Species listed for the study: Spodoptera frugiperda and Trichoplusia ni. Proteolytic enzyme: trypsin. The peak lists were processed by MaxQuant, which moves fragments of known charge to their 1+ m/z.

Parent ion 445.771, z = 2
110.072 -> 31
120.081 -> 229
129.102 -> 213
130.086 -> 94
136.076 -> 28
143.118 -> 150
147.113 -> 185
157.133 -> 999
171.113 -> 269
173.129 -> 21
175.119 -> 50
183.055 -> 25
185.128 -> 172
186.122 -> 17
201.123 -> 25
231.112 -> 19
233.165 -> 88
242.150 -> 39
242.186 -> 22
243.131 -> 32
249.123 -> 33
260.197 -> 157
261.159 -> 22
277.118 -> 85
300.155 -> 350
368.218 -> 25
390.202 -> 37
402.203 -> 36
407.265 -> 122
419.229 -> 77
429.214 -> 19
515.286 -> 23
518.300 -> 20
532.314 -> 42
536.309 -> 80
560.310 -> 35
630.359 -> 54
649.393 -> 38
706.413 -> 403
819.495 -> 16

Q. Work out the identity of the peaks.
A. 120.08: imm F; 129.10: y(1)-18; 130.09: y(1)-17; 143.12: int. LG-28; 147.11: y(1); 157.13: a(2); 171.11: int. LG; 185.13: b(2); 233.17: int. FI-28; 242.15: b(3); 242.19: y(2)-18; 249.12: int. EF-28; 260.20: y(2); 261.16: int. FI; 277.12: int. EF; 300.16: int. GLE; 390.20: int. LEF; 407.27: y(3); 518.30: y(4)-18; 536.31: y(4); 649.39: y(5); 706.41: y(6); 819.50: y(7)

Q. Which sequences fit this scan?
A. ALGLEFIK [99%]